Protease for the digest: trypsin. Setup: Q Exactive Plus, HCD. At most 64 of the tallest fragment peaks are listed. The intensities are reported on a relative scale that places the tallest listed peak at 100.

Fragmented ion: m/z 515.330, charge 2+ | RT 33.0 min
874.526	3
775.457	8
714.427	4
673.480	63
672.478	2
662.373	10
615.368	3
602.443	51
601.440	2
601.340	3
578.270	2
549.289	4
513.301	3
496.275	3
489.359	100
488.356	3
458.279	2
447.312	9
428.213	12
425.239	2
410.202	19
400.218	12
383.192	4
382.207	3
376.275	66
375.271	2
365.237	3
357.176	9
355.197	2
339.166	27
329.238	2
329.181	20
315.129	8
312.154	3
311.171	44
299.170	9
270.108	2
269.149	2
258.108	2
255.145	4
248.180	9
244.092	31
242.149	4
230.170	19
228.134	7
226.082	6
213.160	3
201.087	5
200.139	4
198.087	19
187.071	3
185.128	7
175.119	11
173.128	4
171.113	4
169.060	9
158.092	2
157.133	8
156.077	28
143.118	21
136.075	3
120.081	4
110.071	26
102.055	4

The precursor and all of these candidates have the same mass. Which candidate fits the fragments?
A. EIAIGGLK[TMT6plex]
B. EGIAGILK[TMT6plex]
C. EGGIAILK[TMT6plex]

C; EGGIAILK[TMT6plex]. Matched b and y fragment ions: 2 for A, 5 for B and 8 for C.

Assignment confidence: 99%
Peak labels:
a(1)	102.055
internal GI-CO	143.118
internal IA-CO	157.133
b(2)-H2O	169.060
internal GI	171.113
internal IA	185.128
b(2)	187.071
b(3)-H2O	226.082
internal GGI	228.134
intact tag	230.170
internal GIA	242.149
b(3)	244.092
internal GGIA	299.170
a(4)	329.181
b(4)-H2O	339.166
b(4)	357.176
y(1)	376.275
a(5)	400.218
b(5)-H2O	410.202
b(5)	428.213
y(2)	489.359
y(3)	602.443
y(4)	673.480